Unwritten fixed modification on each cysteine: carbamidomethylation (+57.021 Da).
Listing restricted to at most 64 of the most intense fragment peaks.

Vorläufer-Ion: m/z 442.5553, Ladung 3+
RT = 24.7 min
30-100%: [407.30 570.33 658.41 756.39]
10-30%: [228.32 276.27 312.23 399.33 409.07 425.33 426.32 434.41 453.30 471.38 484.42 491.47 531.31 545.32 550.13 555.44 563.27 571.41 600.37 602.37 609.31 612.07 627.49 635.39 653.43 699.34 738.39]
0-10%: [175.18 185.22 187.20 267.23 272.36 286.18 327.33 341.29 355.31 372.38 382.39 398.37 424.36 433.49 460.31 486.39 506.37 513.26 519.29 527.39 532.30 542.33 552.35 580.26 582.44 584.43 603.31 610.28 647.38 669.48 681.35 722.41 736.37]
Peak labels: y1 +R (175.18), y2 +T (276.27), y3 +M (407.30), y4 +Y (570.33), y5 +E (699.34), y6 +G (756.39), y9++ +PTV (527.39), b5 (471.38), b7 +VG (627.49), b9++ +EY (460.31), y5-H2O (681.35), y10-H2O++ (582.44), b5-H2O (453.30), y4-H2O or b6-H2O (552.35), b8-H2O or y6-H2O (738.39), y4 isotope (571.41)
What it could be:
* SGKPTVGEYMTR (prob. 99%)
PTMs: none | Calculated monoisotopic mass: 1324.6445 Da | Matched intensity: 44% | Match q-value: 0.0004 | Measured neutral mass: 1324.644 Da | Order taken from the database: S1-K3, P4-T5

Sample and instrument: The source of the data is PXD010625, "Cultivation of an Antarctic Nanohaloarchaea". Recorded for this sample: run type: fraction series; organism: Candidatus Nanohaloarchaeum antarcticus with Halorubrum lacusprofundi (enrichment co-culture); material: cells (whole cell protein extract); extract: SDS-PAGE gel slice, in-gel trypsin digest; fraction: gel slice below 52 kDa. Protease: trypsin. For these measurements the instrument was Orbitrap Fusion Lumos. The fragment scans are low resolution (about ±0.5 m/z).